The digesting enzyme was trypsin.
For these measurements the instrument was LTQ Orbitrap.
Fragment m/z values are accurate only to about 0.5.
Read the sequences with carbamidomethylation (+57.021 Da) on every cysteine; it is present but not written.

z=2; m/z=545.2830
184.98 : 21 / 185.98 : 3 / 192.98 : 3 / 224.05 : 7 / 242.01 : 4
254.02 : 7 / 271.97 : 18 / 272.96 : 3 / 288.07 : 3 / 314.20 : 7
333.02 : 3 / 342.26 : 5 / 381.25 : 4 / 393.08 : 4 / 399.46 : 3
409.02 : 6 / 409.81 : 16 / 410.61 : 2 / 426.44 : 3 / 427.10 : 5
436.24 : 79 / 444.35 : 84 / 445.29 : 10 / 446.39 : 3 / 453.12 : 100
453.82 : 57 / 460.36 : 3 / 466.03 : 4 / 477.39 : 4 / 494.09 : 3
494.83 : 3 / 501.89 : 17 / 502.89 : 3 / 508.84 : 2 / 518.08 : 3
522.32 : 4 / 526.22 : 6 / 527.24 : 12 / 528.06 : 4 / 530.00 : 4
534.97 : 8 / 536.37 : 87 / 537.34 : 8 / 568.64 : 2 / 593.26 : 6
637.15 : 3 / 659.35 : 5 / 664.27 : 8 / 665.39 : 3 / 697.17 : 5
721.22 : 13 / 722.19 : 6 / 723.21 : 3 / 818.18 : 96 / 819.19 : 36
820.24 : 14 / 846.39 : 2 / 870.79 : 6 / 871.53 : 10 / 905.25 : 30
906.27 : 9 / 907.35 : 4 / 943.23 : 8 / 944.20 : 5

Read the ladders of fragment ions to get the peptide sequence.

Precursor m/z 545.2830 at 2+ works out to 1088.551 Da neutral mass.

The y series is read from the C-terminus and starts from water plus a proton (19.018):
y ion 393.08: +374.06 = a gap that this step does not resolve
y ion 522.32: +129.24 = E
y ion 593.26: +70.94 = A
y ion 664.27: +71.01 = A
y ion 721.22: +56.95 = G
y ion 818.18: +96.96 = P
y ion 905.25: +87.07 = S
Mass difference, last y ion to MH+: 184.31 = a gap, perhaps A + L/I, or P + S

b ladder, starting at 1.007 for a proton, read from the N-terminus:
b2 184.98: +183.97 = a gap, perhaps A + L/I, or P + S
b3 271.97: +86.99 = S
b ion 697.17: +425.20 = a gap that this step does not resolve
b ion 943.23: +246.06 = a gap, perhaps D + M, or F + V, or M(+15.99) + V
Whole peptide (MH+, less water) minus the last b ion: 128.32 = K/Q

Together the steps give [183.97 Da]SPGAAE[246.06 Da](K/Q), with each open stretch written as its mass.

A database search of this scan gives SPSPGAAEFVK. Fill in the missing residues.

- SP: calculated 184.085, observed 183.97
- FV: calculated 246.137, observed 246.06
The whole peptide comes to 1088.550 Da, against 1088.551 measured.

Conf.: firm, 99%
Fragment annotation:
* 184.98 = b(2)
* 254.02 = b(3)-18
* 271.97 = b(3)
* 393.08 = y(3)
* 409.81 = y(8)^2
* 453.12 = y(9)^2
* 501.89 = y(10)^2
* 522.32 = y(4)
* 536.37 = precursor-18^2
* 593.26 = y(5)
* 664.27 = y(6)
* 665.39 = y(6)+i
* 697.17 = b(8)
* 721.22 = y(7)
* 722.19 = y(7)+i
* 818.18 = y(8)
* 819.19 = y(8)+i
* 905.25 = y(9)
* 906.27 = y(9)+i
* 943.23 = b(10)
* 944.20 = b(10)+i